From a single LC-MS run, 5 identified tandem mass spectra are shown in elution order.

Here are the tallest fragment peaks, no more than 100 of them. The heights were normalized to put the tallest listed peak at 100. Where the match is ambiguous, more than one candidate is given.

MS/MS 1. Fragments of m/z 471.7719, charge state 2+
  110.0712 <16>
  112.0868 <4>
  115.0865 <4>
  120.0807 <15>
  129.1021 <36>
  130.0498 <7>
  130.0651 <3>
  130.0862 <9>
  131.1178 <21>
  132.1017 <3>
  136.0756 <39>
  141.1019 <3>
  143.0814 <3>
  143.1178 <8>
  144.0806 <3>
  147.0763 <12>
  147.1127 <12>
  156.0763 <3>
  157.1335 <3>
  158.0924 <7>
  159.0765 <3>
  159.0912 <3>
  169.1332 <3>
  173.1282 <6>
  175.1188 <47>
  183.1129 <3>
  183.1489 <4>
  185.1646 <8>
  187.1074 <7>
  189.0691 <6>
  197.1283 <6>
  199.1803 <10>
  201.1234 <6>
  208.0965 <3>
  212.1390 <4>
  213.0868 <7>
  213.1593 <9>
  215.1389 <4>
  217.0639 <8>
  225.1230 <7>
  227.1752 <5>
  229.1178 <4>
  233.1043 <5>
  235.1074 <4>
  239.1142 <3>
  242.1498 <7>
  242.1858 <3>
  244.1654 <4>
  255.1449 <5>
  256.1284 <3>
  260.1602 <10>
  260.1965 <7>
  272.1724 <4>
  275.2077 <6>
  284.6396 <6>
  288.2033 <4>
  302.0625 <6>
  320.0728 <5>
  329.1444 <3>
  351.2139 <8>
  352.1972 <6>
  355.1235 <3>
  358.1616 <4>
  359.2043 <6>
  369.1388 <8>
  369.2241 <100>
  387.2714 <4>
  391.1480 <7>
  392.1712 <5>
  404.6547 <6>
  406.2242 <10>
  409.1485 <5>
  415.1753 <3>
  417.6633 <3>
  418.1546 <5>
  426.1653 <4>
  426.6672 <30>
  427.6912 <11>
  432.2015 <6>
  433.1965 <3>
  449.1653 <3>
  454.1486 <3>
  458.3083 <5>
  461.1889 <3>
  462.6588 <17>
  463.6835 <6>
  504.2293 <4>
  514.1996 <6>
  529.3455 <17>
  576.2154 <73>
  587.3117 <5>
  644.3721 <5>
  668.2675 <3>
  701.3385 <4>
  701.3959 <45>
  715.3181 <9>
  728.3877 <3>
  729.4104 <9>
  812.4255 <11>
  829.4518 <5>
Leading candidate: LQGDAAVLR - 0.99
Theoretical neutral mass: 941.5294 Da
Error: -0.2 ppm
Matched intensity: 19%
Species: Bos taurus
What each peak is: 175.1188 = y(1); 288.2033 = y(2); 387.2714 = y(3); 458.3083 = y(4); 529.3455 = y(5); 644.3721 = y(6); 701.3959 = y(7); 829.4518 = y(8); 242.1498 = b(2); 158.0924 = y(1)-NH3; 812.4255 = y(8)-NH3; 406.2242 = y(8)-H2O++; 225.1230 = b(2)-NH3; 112.0868 = Imm-R-NH3

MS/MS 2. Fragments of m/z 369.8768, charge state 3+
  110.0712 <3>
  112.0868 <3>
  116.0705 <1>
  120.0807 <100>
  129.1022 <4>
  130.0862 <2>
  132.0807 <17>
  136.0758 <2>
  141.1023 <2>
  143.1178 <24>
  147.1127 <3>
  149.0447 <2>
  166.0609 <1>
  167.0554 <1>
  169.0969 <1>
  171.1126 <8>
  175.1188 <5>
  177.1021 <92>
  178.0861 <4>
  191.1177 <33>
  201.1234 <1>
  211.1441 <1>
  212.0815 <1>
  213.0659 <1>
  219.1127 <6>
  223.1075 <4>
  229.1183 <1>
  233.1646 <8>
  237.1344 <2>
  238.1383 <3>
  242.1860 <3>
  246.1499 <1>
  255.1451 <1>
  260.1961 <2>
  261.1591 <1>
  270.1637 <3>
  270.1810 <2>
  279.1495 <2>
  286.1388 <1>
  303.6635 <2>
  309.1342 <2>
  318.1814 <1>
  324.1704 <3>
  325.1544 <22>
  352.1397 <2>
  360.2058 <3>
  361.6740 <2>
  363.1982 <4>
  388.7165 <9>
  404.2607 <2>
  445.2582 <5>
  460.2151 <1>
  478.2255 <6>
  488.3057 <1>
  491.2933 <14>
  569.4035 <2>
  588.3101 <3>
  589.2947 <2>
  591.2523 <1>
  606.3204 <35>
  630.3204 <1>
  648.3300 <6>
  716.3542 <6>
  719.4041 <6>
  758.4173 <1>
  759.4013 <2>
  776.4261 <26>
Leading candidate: AFLGIDSTRK - 0.99
Theoretical neutral mass: 1106.6084 Da
Error: +0.1 ppm
Matched intensity: 59%
Species: Bos taurus
What each peak is: 147.1127 = y(1); 404.2607 = y(3); 491.2933 = y(4); 246.1499 = y(4)++; 606.3204 = y(5); 303.6635 = y(5)++; 719.4041 = y(6); 360.2058 = y(6)++; 776.4261 = y(7); 388.7165 = y(7)++; 445.2582 = y(8)++; 219.1127 = b(2); 129.1022 = y(1)-H2O; 130.0862 = y(1)-NH3; 588.3101 = y(5)-H2O; 589.2947 = y(5)-NH3; 758.4173 = y(7)-H2O; 759.4013 = y(7)-NH3; 191.1177 = a(2); 143.1178 = int LG-CO; 171.1126 = int LG; 201.1234 = int ID-CO; 229.1183 = int ID; 233.1646 = int FL-CO; 261.1591 = int FL; 286.1388 = int GID; 318.1814 = int FLG; 460.2151 = int DSTR; 112.0868 = Imm-R-NH3; 120.0807 = Imm-F

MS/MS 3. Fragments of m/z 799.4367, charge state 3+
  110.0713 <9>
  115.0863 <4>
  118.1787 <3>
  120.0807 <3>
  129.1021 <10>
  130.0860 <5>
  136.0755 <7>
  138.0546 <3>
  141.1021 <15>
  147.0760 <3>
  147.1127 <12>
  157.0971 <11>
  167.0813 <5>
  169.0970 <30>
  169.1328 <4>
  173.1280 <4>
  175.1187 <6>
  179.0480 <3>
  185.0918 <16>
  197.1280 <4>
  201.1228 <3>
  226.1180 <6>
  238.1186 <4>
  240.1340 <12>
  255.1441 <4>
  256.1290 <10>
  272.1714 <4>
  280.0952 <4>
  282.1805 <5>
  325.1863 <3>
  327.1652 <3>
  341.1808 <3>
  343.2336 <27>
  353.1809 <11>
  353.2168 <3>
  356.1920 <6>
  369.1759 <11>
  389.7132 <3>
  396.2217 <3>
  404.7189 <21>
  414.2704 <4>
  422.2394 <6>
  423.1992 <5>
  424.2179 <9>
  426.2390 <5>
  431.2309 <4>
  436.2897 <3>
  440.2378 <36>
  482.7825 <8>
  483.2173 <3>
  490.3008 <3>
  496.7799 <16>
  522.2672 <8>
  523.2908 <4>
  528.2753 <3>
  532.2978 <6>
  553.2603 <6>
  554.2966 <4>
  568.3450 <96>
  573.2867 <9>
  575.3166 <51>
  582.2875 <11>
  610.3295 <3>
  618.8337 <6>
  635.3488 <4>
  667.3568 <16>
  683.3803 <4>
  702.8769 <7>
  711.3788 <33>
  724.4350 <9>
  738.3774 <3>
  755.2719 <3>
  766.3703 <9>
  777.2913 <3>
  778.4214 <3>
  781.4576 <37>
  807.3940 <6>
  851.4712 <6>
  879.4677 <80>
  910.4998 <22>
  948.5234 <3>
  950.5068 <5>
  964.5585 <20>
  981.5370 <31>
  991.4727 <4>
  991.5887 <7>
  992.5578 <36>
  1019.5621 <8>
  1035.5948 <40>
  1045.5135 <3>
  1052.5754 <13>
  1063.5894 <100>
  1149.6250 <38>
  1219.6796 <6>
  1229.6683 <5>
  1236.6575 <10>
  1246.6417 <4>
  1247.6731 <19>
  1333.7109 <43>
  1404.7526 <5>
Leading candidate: TPRPTSAPAIAPSPAAEGGVPGAPVK - 0.99
Theoretical neutral mass: 2395.2860 Da
Error: +1.0 ppm
Matched intensity: 85%
Species: Bos taurus
What each peak is: 147.1127 = y(1); 343.2336 = y(3); 414.2704 = y(4); 568.3450 = y(6); 724.4350 = y(8); 781.4576 = y(9); 910.4998 = y(10); 981.5370 = y(11); 1052.5754 = y(12); 1149.6250 = y(13); 575.3166 = y(13)++; 1236.6575 = y(14); 618.8337 = y(14)++; 1333.7109 = y(15); 667.3568 = y(15)++; 1404.7526 = y(16); 702.8769 = y(16)++; 711.3788 = b(7); 356.1920 = b(7)++; 404.7189 = b(8)++; 879.4677 = b(9); 440.2378 = b(9)++; 992.5578 = b(10); 496.7799 = b(10)++; 1063.5894 = b(11); 532.2978 = b(11)++; 1247.6731 = b(13); 129.1021 = y(1)-H2O; 130.0860 = y(1)-NH3; 431.2309 = b(9)-H2O++; 523.2908 = b(11)-H2O++; 1229.6683 = b(13)-H2O; 683.3803 = a(7); 851.4712 = a(9); 964.5585 = a(10); 1035.5948 = a(11); 1219.6796 = a(13); 141.1021 = int AP-CO; 157.0971 = int GV; 167.0813 = int PS-H2O; 169.0970 = int AP; 169.1328 = int VP-CO; 185.0918 = int PS; 197.1280 = int VP; 226.1180 = int PGA; 238.1186 = int SAP-H2O; 240.1340 = int APA; 256.1290 = int SAP; 282.1805 = int PAI; 325.1863 = int VPGA; 327.1652 = int SAPA; 353.1809 = int APSP; 353.2168 = int APAI; 369.1759 = int PAAE; 422.2394 = int PGAPV; 424.2179 = int PSPAA; 483.2173 = int PAAEGG; 553.2603 = int PSPAAE; 610.3295 = int PRPTSA

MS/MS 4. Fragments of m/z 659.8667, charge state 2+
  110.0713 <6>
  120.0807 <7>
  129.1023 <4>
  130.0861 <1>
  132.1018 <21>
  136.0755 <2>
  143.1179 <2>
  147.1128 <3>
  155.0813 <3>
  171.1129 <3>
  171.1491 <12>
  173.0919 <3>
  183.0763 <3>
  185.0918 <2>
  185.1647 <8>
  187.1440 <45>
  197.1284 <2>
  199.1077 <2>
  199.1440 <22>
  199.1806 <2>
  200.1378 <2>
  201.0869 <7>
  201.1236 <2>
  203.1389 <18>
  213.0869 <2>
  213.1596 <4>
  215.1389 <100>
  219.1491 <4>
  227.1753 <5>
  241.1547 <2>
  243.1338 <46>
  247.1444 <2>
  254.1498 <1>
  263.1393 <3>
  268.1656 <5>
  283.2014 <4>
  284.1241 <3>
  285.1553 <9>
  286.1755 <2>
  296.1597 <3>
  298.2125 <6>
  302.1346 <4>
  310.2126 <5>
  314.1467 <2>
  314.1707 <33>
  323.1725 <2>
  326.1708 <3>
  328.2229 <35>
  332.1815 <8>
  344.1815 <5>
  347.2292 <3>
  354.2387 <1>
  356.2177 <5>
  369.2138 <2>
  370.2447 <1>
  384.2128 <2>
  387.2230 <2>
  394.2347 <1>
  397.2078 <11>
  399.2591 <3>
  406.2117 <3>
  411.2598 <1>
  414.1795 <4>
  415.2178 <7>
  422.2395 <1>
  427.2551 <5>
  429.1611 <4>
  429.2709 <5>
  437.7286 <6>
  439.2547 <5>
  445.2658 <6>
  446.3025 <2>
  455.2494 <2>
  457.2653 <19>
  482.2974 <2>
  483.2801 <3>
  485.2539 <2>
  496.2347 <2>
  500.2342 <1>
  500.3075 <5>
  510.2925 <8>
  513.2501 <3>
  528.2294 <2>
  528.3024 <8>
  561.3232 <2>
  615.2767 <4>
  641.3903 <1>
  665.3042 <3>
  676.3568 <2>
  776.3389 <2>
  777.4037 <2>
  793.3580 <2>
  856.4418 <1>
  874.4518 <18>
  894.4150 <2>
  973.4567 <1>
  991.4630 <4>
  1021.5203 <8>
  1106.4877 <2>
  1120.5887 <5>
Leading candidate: VVVFPTDDVSLK - 0.99
Theoretical neutral mass: 1317.7180 Da
Error: +0.6 ppm
Matched intensity: 16%
Species: Bos taurus
What each peak is: 147.1128 = y(1); 347.2292 = y(3); 561.3232 = y(5); 676.3568 = y(6); 777.4037 = y(7); 874.4518 = y(8); 437.7286 = y(8)++; 1021.5203 = y(9); 1120.5887 = y(10); 199.1440 = b(2); 298.2125 = b(3); 129.1023 = y(1)-H2O; 130.0861 = y(1)-NH3; 429.2709 = y(4)-NH3; 856.4418 = y(8)-H2O; 171.1491 = a(2); 120.0807 = Imm-F

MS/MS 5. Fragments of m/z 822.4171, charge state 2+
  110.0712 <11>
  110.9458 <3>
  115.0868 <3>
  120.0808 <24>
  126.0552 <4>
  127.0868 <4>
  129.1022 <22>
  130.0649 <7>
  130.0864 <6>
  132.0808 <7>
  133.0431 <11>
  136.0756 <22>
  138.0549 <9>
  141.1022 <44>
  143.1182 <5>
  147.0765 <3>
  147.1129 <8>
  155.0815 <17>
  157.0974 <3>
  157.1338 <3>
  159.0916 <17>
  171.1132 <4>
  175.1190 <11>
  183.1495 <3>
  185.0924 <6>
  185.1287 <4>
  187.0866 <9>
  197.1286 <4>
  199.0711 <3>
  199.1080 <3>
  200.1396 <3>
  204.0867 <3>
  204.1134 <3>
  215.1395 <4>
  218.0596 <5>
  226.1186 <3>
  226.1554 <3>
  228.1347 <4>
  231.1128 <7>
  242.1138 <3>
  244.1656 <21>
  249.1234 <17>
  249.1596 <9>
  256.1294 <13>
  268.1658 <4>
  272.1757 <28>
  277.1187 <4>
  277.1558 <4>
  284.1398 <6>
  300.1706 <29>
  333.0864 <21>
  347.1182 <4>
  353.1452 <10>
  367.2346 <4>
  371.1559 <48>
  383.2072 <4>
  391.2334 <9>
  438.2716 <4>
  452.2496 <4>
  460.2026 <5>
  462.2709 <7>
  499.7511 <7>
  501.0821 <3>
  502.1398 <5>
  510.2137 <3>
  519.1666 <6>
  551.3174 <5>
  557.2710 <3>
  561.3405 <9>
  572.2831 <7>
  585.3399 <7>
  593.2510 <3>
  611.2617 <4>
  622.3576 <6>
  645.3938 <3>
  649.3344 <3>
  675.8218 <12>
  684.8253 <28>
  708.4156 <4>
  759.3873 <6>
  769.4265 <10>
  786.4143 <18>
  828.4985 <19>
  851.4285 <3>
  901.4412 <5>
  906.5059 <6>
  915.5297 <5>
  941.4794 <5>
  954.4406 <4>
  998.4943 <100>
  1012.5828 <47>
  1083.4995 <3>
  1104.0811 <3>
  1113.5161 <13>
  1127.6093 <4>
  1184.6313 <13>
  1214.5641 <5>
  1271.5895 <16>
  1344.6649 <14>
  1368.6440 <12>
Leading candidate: IWC[+57.0215]GDPSPGIVAFPK - 0.99
Theoretical neutral mass: 1642.8177 Da
Error: +1.2 ppm
Matched intensity: 36%
Species: Bos taurus
What each peak is: 147.1129 = y(1); 244.1656 = y(2); 391.2334 = y(3); 462.2709 = y(4); 561.3405 = y(5); 828.4985 = y(8); 915.5297 = y(9); 1012.5828 = y(10); 1127.6093 = y(11); 1184.6313 = y(12); 1344.6649 = y(13); 300.1706 = b(2); 460.2026 = b(3); 1083.4995 = b(10); 129.1022 = y(1)-H2O; 130.0864 = y(1)-NH3; 226.1554 = y(2)-H2O; 272.1757 = a(2); 242.1138 = int SPG; 268.1658 = int PGI; 333.0864 = int C[+57.0215]GD; 367.2346 = int PGIV; 438.2716 = int PGIVA; 452.2496 = int PSPGI; 519.1666 = int WC[+57.0215]GD; 551.3174 = int PSPGIV; 585.3399 = int PGIVAF; 120.0808 = Imm-F; 133.0431 = Imm-C(cam); 159.0916 = Imm-W

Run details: The material is from Bos taurus. The sample: material: rod outer segment membranes. Enzyme: trypsin. The spectra come from Orbitrap Exploris 480, and fragmentation was by HCD.